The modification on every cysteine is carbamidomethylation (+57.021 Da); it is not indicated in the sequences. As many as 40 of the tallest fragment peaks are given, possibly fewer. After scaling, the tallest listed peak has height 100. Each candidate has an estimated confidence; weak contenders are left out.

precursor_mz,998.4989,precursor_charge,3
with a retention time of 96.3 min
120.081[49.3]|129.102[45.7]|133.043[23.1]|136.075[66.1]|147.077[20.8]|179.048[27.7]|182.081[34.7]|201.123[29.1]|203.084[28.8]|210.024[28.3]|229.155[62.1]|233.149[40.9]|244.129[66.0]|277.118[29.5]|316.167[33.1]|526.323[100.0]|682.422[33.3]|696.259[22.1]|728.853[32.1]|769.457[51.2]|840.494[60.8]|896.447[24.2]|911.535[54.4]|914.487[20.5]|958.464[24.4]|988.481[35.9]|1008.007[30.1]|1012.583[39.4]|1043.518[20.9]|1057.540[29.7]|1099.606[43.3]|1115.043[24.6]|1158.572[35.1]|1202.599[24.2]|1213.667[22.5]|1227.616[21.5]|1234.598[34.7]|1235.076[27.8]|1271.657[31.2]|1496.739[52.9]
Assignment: AMIIDKLEEDISSSM(+15.99)TNSTAASRPPVTL
Conf.: secure
Modifications: oxidation on M15
Formula: C125H213N33O47S2
Monoisotopic mass: 2992.4733 Da
Share of listed intensity explained: 49%
Bond coverage: 14 of 27
Source protein: Poly(rC)-binding protein 2 (PCBP2, Q15366)
Protein positions: 73-100
Measured neutral mass: 2992.475 Da
Fragment annotation: IS internal (201.123), b2 (203.084), y2 (233.149), DK internal (244.129), b3 (316.167), y5 (526.323), y6 (682.422), y7 (769.457), y8 (840.494), y9 (911.535), b8 (914.487), y10 (1012.583), y11 (1099.606), b10 (1158.572), y12 (1213.667), b23²⁺ (1234.598), b11 (1271.657)

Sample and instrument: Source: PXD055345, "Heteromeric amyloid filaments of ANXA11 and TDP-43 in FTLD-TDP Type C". organism=Homo sapiens. Recorded for this sample: material: prefrontal cortex, sarkosyl-insoluble filament extract; clinical group: FTLD-TDP type C; extract: sarkosyl-insoluble, chymotrypsin digest; fraction: 4. Digestion of the proteins employed chymotrypsin. MS/MS on Q Exactive Plus, fragmentation by HCD.